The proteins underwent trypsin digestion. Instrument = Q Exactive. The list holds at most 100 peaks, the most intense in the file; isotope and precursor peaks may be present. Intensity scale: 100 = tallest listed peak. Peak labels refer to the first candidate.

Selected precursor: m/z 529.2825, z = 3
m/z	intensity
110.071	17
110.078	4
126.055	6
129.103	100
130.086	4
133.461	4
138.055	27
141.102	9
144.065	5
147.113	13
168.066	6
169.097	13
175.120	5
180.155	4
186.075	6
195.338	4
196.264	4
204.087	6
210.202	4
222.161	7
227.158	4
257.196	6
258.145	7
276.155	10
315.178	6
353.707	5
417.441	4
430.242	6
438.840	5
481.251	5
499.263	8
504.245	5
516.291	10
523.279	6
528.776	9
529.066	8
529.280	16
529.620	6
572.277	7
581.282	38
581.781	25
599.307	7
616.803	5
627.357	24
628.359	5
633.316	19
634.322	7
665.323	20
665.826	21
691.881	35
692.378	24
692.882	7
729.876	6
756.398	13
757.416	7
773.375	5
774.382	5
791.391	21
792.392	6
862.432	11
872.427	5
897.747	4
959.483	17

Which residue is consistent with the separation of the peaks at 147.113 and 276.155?
Here the gap is 129.042, a match for glutamate (E) with its residue mass of 129.043.

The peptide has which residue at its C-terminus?
The residue is lysine (K).

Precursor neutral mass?
Computed: 1584.826 Da. Method: (m/z − 1.00728) × 3.

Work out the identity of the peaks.
m/z 147.113: y1+
m/z 276.155: y2+
m/z 599.307: y5+
m/z 773.375: y7+
m/z 504.245: y9++
m/z 581.282: y11++
m/z 616.803: y12++
m/z 665.323: y13++
m/z 257.196: b2+
m/z 129.103: b2++
m/z 130.086: y1-NH3+
m/z 258.145: y2-H2O+
m/z 572.277: y11-H2O++
m/z 523.279: precursor-H2O+++
m/z 141.102: int. PA-CO
m/z 169.097: int. PA
m/z 110.071: Imm-H
m/z 581.781: y11++ iso1
m/z 665.826: y13++ iso1
m/z 774.382: y7+ iso1

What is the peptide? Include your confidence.
KKPAPGPHSSPPEEK (prob. 99%)

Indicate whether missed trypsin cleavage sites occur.
1 altogether: after K1.

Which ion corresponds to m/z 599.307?
Ion y5+ is the peak at m/z 599.307: the last 5 residues (PPEEK), charge 1+.

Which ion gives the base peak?
You are looking at b2++ at m/z 129.103, which corresponds to the first 2 residues (KK), charge 2+.